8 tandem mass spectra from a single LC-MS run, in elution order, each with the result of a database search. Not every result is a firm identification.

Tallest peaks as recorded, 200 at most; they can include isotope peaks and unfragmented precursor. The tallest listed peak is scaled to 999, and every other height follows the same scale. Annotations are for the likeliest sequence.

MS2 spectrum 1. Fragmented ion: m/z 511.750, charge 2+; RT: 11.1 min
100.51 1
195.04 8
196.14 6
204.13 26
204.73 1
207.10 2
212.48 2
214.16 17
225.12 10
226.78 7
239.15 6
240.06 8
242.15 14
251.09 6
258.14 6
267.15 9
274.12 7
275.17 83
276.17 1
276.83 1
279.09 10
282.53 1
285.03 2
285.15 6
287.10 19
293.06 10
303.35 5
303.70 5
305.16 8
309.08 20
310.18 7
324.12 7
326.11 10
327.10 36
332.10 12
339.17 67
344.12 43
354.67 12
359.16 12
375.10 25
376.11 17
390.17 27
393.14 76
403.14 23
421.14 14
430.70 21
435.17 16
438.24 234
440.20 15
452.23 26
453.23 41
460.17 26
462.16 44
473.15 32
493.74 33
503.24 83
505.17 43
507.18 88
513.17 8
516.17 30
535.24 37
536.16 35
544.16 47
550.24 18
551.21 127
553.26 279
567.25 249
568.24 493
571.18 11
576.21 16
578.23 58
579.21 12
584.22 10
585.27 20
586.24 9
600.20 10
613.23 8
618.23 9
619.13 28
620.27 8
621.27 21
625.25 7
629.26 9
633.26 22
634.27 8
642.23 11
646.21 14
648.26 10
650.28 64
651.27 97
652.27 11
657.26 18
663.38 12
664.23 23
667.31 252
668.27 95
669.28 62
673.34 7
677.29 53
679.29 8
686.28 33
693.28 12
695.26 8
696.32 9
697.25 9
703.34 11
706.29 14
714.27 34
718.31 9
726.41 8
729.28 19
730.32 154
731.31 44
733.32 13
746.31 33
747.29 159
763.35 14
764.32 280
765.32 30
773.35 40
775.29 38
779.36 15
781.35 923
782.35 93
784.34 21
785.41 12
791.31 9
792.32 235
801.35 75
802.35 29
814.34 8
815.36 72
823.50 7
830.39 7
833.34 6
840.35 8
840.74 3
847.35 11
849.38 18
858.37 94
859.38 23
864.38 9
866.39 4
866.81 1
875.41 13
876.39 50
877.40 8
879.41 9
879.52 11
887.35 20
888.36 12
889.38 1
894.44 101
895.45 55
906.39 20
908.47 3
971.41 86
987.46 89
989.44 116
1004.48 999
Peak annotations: 438.24 [y4], 553.26 [y5 +D], 667.31 [y6 +N], 781.35 [y7 +N], 894.44 [y8 +I], 242.15 [b2 +QI], 585.27 [b5 +NND], 876.39 [b8 +YAG], 650.28 [y6-NH3], 763.35 [y7-H2O], 764.32 [y7-NH3], 225.12 [b2-NH3], 452.23 [b4-H2O], 567.25 [b5-H2O], 568.24 [b5-NH3], 730.32 [b6-H2O], 801.35 [b7-H2O], 858.37 [b8-H2O], 214.16 [a2], 344.12 [internal-NND], 393.14 [internal-NDY], 507.18 [internal-NNDY], 782.35 [y7+i], 802.35 [b7-H2O+i], 859.38 [b8-H2O+i], 877.40 [b8+i], 895.45 [y8+i]
Interpretation: QINNDYAGK
Confidence: 99%

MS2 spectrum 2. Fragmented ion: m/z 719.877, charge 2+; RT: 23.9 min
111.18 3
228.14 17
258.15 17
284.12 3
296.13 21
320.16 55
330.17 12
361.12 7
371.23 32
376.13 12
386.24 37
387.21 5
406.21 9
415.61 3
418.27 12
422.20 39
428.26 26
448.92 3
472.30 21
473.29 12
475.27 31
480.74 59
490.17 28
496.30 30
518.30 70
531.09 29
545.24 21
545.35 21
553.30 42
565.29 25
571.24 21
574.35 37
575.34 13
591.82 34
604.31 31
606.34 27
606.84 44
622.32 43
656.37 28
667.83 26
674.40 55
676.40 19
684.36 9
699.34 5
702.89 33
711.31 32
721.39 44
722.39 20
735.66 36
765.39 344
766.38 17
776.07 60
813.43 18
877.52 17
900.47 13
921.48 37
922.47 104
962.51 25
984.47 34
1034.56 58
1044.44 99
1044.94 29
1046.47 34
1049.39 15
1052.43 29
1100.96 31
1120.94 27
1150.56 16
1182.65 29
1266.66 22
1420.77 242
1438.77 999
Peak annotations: 765.39 [y6], 921.48 [y8 +GV], 1034.56 [y9 +L], 258.15 [b2 +EK], 518.30 [b4 +FL], 674.40 [b6 +GV], 387.21 [b3-H2O], 656.37 [b6-H2O], 1438.77 [precursor]
Interpretation: EKFLGVPSYKDR
Confidence: 85%

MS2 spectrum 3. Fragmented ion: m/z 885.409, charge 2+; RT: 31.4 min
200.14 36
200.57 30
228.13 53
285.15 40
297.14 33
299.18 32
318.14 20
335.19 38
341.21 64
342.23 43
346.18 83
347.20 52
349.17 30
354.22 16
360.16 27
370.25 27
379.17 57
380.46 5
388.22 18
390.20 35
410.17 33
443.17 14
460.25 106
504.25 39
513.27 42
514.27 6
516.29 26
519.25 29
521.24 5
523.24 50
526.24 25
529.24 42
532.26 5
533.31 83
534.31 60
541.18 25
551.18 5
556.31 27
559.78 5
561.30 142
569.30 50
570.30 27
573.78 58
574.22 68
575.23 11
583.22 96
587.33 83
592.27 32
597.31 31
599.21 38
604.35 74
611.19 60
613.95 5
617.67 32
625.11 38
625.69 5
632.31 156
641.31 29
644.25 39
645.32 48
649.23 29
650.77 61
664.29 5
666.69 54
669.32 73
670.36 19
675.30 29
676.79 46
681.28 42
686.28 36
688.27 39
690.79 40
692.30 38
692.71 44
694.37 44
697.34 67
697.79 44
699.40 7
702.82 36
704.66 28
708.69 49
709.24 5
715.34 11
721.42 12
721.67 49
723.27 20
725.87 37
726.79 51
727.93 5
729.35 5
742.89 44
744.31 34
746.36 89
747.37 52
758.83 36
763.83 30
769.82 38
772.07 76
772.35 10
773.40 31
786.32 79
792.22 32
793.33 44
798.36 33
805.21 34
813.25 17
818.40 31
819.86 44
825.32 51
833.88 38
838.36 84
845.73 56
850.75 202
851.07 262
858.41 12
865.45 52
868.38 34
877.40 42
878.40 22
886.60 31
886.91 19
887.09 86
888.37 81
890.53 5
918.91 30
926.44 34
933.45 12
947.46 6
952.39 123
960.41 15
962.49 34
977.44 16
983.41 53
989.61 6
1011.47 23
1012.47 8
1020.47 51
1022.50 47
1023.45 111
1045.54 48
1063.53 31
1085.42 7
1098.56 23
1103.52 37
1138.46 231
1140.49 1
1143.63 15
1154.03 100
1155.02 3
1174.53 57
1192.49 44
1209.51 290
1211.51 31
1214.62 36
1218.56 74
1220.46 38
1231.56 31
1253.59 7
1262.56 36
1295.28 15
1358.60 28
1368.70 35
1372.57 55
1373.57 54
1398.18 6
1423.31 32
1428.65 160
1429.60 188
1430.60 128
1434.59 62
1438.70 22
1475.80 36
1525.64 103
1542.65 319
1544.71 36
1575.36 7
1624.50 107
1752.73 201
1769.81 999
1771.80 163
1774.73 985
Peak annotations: 390.20 [y3 +NEK], 521.24 [y4 +M], 838.36 [y7 +STE], 952.39 [y8 +N], 1023.45 [y9 +A], 1138.46 [y10 +D], 1209.51 [y11 +A], 1372.57 [y12 +Y], 1429.60 [y13 +G], 1542.65 [y14 +L], 228.13 [b2 +NI], 341.21 [b3 +L], 561.30 [b5 +GY], 818.40 [b8 +ADA], 1192.49 [y11-NH3], 1525.64 [y14-NH3], 819.86 [y15-NH3²⁺], 729.35 [b7-H2O], 1103.52 [b11-NH3], 1231.56 [b12-H2O], 200.14 [a2], 533.31 [a5], 534.31 [a5+i], 1373.57 [y12+i], 1430.60 [y13+i]
Interpretation: NILGYADANSTEMNEK
Confidence: 99%

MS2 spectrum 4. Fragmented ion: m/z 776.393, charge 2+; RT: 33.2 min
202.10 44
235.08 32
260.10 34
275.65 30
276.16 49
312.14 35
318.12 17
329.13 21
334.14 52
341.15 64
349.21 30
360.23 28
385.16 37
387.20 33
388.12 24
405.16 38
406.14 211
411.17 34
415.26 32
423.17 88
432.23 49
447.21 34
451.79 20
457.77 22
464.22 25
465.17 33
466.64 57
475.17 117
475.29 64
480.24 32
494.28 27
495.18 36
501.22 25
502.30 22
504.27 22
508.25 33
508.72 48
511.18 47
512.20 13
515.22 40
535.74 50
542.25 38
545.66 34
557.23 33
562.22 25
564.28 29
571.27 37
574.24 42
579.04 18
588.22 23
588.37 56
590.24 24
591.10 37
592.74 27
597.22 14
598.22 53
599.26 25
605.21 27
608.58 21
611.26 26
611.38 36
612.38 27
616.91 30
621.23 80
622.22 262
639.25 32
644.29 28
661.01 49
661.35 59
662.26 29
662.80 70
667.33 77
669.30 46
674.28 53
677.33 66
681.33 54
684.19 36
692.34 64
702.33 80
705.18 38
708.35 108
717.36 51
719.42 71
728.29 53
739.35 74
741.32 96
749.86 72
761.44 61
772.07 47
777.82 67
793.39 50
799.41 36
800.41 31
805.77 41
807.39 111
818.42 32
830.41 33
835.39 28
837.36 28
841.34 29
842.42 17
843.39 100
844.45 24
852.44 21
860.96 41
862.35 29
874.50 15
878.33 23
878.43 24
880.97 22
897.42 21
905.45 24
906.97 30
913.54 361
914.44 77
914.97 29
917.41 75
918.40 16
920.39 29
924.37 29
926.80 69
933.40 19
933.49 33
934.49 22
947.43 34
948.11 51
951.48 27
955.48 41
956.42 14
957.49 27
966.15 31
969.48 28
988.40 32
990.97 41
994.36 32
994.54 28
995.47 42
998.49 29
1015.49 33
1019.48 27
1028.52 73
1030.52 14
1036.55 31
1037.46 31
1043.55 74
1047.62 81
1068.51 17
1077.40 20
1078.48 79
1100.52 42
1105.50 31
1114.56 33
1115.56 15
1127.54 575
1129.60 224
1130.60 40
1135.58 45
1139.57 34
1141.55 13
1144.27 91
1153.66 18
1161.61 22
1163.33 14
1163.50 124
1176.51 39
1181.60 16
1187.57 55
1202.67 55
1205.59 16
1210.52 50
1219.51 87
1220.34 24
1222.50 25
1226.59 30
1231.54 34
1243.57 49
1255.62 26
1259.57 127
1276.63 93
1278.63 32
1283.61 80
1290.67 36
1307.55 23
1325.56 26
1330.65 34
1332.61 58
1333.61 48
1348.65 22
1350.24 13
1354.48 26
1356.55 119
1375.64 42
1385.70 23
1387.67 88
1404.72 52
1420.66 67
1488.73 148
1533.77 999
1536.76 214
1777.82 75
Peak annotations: 475.29 [y5], 588.37 [y6 +I], 913.54 [y9 +PVE], 1129.60 [y11 +SE], 1276.63 [y12 +M(+15.99)], 423.17 [b3 +QFM(+15.99)], 639.25 [b5 +SE], 405.16 [b3-H2O], 406.14 [b3-NH3], 621.23 [b5-H2O], 622.22 [b5-NH3], 1387.67 [b13-H2O], 1130.60 [y11+i]
Interpretation: QFM(+15.99)SEPVEITVGAK
Confidence: 90%

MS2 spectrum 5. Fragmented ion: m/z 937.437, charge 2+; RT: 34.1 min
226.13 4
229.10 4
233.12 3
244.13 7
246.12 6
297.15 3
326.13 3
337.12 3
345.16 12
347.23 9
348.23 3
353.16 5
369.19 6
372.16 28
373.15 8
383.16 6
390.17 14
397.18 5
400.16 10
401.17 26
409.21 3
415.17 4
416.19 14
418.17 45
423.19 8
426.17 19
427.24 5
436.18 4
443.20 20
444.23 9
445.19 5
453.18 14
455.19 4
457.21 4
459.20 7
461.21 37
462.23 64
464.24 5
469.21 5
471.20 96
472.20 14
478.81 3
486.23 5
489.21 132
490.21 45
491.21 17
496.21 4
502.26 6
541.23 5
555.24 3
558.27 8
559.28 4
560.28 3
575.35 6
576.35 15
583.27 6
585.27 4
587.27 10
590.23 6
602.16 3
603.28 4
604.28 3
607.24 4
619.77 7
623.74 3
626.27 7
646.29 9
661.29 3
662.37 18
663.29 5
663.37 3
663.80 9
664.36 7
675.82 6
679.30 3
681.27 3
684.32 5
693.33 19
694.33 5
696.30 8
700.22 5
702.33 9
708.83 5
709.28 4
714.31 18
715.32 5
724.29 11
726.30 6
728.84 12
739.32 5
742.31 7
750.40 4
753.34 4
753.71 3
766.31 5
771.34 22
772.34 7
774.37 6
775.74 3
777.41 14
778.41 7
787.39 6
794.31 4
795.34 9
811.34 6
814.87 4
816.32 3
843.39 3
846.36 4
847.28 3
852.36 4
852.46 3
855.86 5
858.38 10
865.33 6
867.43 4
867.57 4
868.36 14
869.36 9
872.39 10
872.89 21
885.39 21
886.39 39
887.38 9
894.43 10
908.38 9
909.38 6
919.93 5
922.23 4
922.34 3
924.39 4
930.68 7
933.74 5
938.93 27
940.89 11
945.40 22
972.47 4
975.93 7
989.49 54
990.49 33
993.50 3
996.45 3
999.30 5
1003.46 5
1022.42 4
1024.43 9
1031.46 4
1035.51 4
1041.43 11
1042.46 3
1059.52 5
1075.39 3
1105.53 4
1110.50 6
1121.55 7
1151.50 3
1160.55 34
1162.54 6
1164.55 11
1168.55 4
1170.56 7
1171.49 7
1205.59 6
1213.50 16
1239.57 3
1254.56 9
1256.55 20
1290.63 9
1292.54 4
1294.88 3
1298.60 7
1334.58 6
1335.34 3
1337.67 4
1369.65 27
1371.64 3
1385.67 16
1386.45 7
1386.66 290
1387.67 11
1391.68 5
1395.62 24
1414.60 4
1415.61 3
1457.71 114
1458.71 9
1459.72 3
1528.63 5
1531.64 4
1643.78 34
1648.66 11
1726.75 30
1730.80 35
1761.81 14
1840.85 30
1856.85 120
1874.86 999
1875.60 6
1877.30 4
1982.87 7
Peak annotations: 347.23 [y3 +KSL], 575.35 [y5 +ID], 662.37 [y6 +S], 777.41 [y7 +D], 989.49 [y9 +PD], 1160.55 [y11 +GN], 1385.67 [y13 +PQ], 693.33 [y13²⁺], 728.84 [y14²⁺ +A], 418.17 [b4], 489.21 [b5 +A], 771.34 [b8 +PQG], 885.39 [b9 +N], 972.47 [y9-NH3], 486.23 [y9-H2O²⁺], 684.32 [y13-H2O²⁺], 400.16 [b4-H2O], 471.20 [b5-H2O], 696.30 [b7-H2O], 753.34 [b8-H2O], 868.36 [b9-NH3], 390.17 [a4], 461.21 [a5], 472.20 [b5-H2O+i], 490.21 [b5+i], 491.21 [b5+2i], 663.37 [y6+i], 778.41 [y7+i], 869.36 [b9-NH3+i], 990.49 [y9+i]
Interpretation: SGSWAPQGNPDDSIDKSL
Confidence: 90%

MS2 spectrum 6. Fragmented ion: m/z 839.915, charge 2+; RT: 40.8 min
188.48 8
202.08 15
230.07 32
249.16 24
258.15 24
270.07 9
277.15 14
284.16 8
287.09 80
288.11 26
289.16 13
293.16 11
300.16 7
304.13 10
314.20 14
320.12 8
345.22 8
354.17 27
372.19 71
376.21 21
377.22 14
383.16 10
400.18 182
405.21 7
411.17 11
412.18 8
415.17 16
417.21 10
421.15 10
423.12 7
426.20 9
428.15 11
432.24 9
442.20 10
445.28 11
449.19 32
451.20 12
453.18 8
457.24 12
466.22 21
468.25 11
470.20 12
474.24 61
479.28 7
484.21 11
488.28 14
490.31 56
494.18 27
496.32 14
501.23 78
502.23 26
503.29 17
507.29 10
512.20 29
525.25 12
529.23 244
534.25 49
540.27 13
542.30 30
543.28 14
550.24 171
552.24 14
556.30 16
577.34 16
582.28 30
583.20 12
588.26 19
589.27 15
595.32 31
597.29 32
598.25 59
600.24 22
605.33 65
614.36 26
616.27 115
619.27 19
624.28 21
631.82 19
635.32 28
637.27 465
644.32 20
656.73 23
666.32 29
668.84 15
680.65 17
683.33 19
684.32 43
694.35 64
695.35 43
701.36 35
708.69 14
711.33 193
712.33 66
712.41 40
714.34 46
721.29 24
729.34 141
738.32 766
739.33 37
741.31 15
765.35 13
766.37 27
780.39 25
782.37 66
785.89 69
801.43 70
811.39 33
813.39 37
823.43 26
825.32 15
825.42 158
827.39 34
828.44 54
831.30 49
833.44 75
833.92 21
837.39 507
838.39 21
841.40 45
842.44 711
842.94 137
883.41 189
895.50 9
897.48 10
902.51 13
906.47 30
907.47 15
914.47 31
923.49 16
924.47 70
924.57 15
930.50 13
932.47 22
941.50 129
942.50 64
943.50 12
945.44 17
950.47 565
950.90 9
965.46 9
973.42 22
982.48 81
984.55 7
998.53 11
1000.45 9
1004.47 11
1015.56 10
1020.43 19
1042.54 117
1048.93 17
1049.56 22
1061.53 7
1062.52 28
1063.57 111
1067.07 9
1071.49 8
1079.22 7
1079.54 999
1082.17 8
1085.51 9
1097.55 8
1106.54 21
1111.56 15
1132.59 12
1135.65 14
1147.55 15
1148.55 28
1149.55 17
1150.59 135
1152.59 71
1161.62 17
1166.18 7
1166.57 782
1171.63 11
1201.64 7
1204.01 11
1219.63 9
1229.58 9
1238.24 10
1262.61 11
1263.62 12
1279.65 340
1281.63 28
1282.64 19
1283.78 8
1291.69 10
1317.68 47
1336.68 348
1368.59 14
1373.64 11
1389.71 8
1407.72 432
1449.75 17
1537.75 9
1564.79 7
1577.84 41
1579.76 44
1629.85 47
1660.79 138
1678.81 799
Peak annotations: 289.16 [y2 +NR], 449.19 [y3 +C(+57.02)], 550.24 [y4 +T], 637.27 [y5 +S], 738.32 [y6 +T], 837.39 [y7 +V], 950.47 [y8 +L], 1063.57 [y9 +L], 1150.59 [y10 +S], 1279.65 [y11 +E], 1449.75 [y13 +GI], 1564.79 [y14 +D], 230.07 [b2 +ND], 287.09 [b3 +G], 400.18 [b4 +I], 529.23 [b5 +E], 616.27 [b6 +S], 729.34 [b7 +L], 842.44 [b8 +L], 941.50 [b9 +V], 1042.54 [b10 +T], 619.27 [y5-H2O], 721.29 [y6-NH3], 932.47 [y8-H2O], 1132.59 [y10-H2O], 1262.61 [y11-NH3], 270.07 [b3-NH3], 383.16 [b4-NH3], 512.20 [b5-NH3], 598.25 [b6-H2O], 711.33 [b7-H2O], 923.49 [b9-H2O], 924.47 [b9-NH3], 1111.56 [b11-H2O], 1373.64 [b13-NH3], 202.08 [a2], 501.23 [a5], 588.26 [a6], 1678.81 [precursor], 300.16 [internal-GIE], 589.27 [a6+i], 739.33 [y6+i], 838.39 [y7+i], 942.50 [b9+i], 943.50 [b9+2i], 1263.62 [y11-NH3+i]
Interpretation: NDGIESLLVTSTC(+57.02)NR
Confidence: 50%
Competing matches: NDGIESLIVTSTC(+57.02)NR, probability 50%
I/L variants: identical fragment masses.

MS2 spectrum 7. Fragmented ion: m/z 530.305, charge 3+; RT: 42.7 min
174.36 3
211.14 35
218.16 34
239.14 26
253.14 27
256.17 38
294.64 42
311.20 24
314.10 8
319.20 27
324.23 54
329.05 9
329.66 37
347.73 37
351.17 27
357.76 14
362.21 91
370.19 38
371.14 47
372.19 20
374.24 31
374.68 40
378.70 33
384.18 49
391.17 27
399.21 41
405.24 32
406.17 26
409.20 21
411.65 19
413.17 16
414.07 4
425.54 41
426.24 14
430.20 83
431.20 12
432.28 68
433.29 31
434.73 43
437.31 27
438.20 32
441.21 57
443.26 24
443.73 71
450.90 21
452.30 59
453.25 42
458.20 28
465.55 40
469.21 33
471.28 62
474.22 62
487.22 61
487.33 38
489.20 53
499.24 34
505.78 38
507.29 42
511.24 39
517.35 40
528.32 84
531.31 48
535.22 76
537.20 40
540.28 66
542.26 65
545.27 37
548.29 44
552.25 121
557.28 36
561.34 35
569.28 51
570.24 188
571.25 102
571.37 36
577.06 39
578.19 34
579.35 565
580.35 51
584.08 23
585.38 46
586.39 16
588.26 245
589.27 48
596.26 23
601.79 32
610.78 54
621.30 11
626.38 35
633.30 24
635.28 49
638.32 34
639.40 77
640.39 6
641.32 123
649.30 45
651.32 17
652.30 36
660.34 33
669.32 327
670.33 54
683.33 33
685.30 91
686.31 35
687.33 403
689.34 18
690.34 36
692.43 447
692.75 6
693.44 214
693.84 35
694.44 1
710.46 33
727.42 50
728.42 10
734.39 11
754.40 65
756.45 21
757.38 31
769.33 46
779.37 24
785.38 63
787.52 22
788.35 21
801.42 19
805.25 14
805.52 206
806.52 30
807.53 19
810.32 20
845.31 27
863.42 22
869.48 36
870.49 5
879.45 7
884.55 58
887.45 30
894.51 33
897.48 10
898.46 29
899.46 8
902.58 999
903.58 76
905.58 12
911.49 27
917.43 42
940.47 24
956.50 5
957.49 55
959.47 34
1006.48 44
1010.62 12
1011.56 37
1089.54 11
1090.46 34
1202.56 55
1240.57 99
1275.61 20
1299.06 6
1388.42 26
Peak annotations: 319.20 [y3 +TAK], 432.28 [y4 +L], 579.35 [y5 +F], 692.43 [y6 +I], 805.52 [y7 +I], 902.58 [y8 +P], 372.19 [b3 +EKN], 588.26 [b5 +SE], 294.64 [b5²⁺], 687.33 [b6 +V], 897.48 [b8 +PI], 505.78 [b9²⁺ +I], 561.34 [y5-H2O], 787.52 [y7-H2O], 884.55 [y8-H2O], 441.21 [b4-H2O], 570.24 [b5-H2O], 669.32 [b6-H2O], 384.18 [b7-NH3²⁺], 879.45 [b8-H2O], 869.48 [a8], 362.21 [internal-FLT], 374.24 [internal-IIF], 430.20 [internal-NSEV], 487.33 [internal-IIFL], 431.20 [internal-NSEV+i], 433.29 [y4+i], 571.25 [b5-H2O+i], 589.27 [b5+i], 670.33 [b6-H2O+i], 693.44 [y6+i], 694.44 [y6+2i], 806.52 [y7+i], 807.53 [y7+2i], 870.49 [a8+i], 903.58 [y8+i]
Interpretation: EKNSEVPIIFLTAK
Confidence: 90%

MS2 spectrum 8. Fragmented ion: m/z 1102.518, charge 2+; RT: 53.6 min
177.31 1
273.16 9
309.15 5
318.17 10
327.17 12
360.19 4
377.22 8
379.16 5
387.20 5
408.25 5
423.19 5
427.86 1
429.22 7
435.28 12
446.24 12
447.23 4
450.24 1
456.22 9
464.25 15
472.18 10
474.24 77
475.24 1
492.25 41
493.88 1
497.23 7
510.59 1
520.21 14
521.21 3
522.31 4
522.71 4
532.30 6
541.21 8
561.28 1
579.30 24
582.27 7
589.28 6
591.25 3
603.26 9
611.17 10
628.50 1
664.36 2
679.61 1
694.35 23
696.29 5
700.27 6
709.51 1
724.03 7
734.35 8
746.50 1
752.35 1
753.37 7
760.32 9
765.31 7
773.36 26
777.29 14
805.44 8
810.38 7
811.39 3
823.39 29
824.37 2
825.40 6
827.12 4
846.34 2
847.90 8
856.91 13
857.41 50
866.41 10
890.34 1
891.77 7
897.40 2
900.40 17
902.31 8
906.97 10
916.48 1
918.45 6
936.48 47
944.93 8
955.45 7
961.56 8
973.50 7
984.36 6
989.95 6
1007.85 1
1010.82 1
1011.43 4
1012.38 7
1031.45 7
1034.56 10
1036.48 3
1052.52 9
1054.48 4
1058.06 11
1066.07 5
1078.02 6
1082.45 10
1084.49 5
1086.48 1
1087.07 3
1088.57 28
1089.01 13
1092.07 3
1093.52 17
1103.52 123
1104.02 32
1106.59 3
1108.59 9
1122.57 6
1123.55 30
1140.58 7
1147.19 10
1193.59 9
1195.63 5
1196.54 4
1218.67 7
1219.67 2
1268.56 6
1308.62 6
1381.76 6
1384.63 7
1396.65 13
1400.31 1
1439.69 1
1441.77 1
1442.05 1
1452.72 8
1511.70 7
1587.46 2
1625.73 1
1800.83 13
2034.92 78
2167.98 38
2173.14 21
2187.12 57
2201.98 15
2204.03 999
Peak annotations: 435.28 [y3 +FIR], 522.31 [y4 +S], 694.35 [y6 +DG], 823.39 [y7 +E], 936.48 [y8 +L], 1122.57 [y9 +W], 1193.59 [y10 +A], 1308.62 [y11 +D], 856.91 [y15²⁺], 900.40 [y16²⁺ +S], 492.25 [b5], 752.35 [b7 +PY], 1011.43 [b10 +GSD], 1268.56 [b12 +AW], 1625.73 [b15 +LED], 918.45 [y8-H2O], 847.90 [y15-H2O²⁺], 387.20 [b4-H2O], 474.24 [b5-H2O], 734.35 [b7-H2O], 1093.52 [precursor-H2O²⁺], 2204.03 [precursor], 475.24 [b5-H2O+i]
Interpretation: GIFSSPYGSDAWLEDGSFIR
Confidence: 90%

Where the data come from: The sample derives from Flavobacterium johnsoniae. The proteins underwent trypsin digestion. Acquisition instrument: timsTOF Pro.